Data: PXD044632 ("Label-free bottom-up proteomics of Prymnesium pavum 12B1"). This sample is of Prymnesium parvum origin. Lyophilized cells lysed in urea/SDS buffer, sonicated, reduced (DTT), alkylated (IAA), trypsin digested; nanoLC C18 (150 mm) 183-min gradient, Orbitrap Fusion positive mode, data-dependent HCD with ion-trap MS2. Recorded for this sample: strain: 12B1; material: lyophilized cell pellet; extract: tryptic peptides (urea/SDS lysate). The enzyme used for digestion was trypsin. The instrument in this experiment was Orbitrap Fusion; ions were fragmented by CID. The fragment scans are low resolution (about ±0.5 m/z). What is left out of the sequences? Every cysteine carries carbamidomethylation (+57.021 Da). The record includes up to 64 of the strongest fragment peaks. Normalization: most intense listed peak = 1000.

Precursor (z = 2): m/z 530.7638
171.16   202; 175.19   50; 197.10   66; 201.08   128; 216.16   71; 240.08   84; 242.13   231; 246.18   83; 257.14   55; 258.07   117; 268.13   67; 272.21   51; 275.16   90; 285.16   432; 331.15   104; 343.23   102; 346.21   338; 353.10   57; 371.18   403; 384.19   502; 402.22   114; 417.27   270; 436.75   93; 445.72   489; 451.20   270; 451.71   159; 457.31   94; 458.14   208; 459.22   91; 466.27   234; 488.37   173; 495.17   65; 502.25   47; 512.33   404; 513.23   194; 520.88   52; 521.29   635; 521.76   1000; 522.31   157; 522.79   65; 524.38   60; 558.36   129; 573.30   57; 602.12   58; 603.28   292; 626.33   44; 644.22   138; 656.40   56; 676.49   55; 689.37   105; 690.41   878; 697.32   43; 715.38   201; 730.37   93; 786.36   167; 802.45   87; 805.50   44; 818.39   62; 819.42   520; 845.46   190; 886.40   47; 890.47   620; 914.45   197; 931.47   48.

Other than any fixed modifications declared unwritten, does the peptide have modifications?
No.

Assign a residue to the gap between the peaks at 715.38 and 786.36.
The two peaks differ by 70.98; this matches alanine (A), residue mass 71.04.

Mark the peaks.
275.16: y2 +QK, 346.21: y3 +A, 417.27: y4 +A, 488.37: y5 +A, 603.28: y6 +D, 690.41: y7 +S, 819.42: y8 +E, 890.47: y9 +A, 445.72: y9++, 502.25: y10++ +L, 171.16: b2 +GL, 242.13: b3 +A, 371.18: b4 +E, 458.14: b5 +S, 573.30: b6 +D, 644.22: b7 +A, 715.38: b8 +A, 786.36: b9 +A, 914.45: b10 +Q, 257.14: y2-H2O, 353.10: b4-H2O, 626.33: b7-H2O, 697.32: b8-H2O, 343.23: a4, 886.40: a10, 521.76: prec-H2O++

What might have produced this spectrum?
GLAESDAAAQK, high